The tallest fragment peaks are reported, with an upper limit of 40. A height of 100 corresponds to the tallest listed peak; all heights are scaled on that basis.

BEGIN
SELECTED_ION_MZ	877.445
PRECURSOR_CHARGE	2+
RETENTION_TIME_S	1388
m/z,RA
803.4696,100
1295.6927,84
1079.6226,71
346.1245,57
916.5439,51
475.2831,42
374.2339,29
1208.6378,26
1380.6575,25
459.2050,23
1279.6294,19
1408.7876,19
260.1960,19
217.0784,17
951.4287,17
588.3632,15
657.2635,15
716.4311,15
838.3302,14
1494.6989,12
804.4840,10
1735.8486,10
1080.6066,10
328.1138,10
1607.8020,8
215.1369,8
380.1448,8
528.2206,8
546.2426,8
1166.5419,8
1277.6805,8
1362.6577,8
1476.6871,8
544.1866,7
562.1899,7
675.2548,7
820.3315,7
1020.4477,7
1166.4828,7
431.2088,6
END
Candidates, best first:
#1 SEEISEYLSQITNLK (99%)
PTMs: none | Molecular formula: C76H124N18O29 | Monoisotopic mass: 1752.8782 Da | Bond coverage: 13 of 14 | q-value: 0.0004 | Measured neutral mass: 1752.875 Da
Assignments: y(2) = 260.1960; y(3) = 374.2339; y(4) = 475.2831; y(5) = 588.3632; y(6) = 716.4311; y(7) = 803.4696; y(8) = 916.5439; y(9) = 1079.6226; y(10) = 1208.6378; y(11) = 1295.6927; y(12) = 1408.7876; b(2) = 217.0784; b(3) = 346.1245; b(4) = 459.2050; b(5) = 546.2426; b(7) = 838.3302; b(8) = 951.4287; b(10) = 1166.5419; b(11) = 1279.6294; b(12) = 1380.6575; b(13) = 1494.6989; b(14) = 1607.8020; y(11)-18 = 1277.6805; b(3)-18 = 328.1138; b(5)-18 = 528.2206; b(6)-18 = 657.2635; b(7)-18 = 820.3315; b(9)-18 = 1020.4477; b(12)-18 = 1362.6577; b(13)-18 = 1476.6871; int(IT) = 215.1369; int(SEY) = 380.1448

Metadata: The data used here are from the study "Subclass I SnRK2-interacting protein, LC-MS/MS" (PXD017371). This one is from Arabidopsis thaliana. Subclass I SnRK2-GFP or GFP-only expressing Arabidopsis seedlings were treated with mannitol and immunoprecipitated with anti-GFP beads to find interacting proteins. Identified by LC-MS/MS, with GFP-only plants as the control for nonspecific binders. Conditions of this sample: material: seedlings, GFP immunoprecipitate; extract: anti-GFP co-immunoprecipitation. Protease: trypsin. Source instrument: TripleTOF 5600.